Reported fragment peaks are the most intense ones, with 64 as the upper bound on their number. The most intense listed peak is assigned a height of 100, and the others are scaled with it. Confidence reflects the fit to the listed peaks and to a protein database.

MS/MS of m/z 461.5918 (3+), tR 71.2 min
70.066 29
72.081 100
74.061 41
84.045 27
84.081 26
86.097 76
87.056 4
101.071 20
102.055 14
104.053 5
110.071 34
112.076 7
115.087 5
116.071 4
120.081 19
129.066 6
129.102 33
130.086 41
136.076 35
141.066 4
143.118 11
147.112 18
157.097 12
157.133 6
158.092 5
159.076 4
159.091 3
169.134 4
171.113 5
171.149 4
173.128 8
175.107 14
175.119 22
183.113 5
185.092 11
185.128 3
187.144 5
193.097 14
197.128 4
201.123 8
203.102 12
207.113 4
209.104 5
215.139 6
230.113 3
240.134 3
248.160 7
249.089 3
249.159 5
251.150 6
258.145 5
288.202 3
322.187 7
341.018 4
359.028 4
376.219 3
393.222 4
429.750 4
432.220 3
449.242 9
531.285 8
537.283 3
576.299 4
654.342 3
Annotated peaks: 72.081: imm. V; 74.061: y1^2+; 84.045: imm. E-H2O; 84.081: imm. K-NH3; 86.097: imm. L/I; 101.071: imm. Q; 102.055: imm. E; 110.071: imm. H; 129.102: y1-H2O; 130.086: y1-NH3; 143.118: int(VA-CO); 147.112: y1; 157.133: int(AL-CO); 171.113: int(VA); 173.128: int(TV-CO); 175.107: a2; 183.113: int(TV-H2O); 185.092: b2-H2O; 185.128: int(AL); 201.123: int(TV); 203.102: b2; 209.104: int(HA); 230.113: int(TQ); 251.150: int(LH); 258.145: y2-NH3; 322.187: int(ALH); 376.219: y3; 393.222: int(ALHA); 449.242: y8^2+; 576.299: y5
Rank 1: TTVALHAIAETQK
Conf.: 0.90
Chemical formula: C60H103N17O20; Theoretical neutral mass: 1381.7565 Da; Explained intensity: 69%; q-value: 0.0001

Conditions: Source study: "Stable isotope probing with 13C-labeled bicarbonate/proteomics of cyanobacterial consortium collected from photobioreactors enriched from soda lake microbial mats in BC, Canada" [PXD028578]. Sample conditions: organism: cyanobacterial consortium (Candidatus Phormidium alkaliphilum with heterotrophic bacteria); material: cell pellet; treatment: 13C-bicarbonate (2% 13C); setting: stirred photobioreactor, 16:8 h light:dark. Protein cleavage by trypsin. The fragmentation method was HCD, and the measurements were made on Q Exactive.